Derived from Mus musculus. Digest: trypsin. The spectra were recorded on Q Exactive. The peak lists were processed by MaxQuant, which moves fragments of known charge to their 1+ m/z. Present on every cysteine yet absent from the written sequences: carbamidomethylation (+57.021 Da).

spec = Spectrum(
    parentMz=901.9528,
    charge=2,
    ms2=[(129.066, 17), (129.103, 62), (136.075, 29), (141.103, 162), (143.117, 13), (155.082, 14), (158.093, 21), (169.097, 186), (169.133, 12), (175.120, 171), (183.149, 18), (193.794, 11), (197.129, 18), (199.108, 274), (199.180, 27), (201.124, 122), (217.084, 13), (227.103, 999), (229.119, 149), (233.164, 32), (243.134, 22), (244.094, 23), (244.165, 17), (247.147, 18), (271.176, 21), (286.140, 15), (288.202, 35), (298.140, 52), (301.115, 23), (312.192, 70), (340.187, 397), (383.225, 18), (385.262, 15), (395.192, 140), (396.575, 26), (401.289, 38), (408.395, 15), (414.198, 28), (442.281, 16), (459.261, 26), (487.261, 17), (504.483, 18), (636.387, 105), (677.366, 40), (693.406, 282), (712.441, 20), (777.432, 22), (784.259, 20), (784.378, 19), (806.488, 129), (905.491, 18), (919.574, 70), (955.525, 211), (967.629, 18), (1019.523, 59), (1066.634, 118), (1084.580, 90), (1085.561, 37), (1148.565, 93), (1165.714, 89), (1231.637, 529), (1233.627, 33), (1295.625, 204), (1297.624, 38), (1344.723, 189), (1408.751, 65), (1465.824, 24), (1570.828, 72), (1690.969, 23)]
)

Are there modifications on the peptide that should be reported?
Yes - oxidation on M11.

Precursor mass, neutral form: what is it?
Using (m/z − 1.00728) × 2, the mass is 1801.891 Da.

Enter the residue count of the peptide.
A total of 15 residues.

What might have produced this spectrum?
PAPEIFENEVM[+15.9949]ELLR (prob. 0.99)

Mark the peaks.
a(2)	141.103
y(1)-NH3	158.093
b(2)	169.097
y(1)	175.120
y(2)-NH3	271.176
y(2)	288.202
internal APE	298.140
internal PEI	340.187
b(4)	395.192
y(3)	401.289
y(5)	677.366
y(6)-CH4SO	712.441
b(7)	784.378
y(7)	905.491
y(8)-CH4SO	955.525
y(8)	1019.523
y(9)	1148.565
y(10)-CH4SO	1231.637
y(10)	1295.625
y(11)-CH4SO	1344.723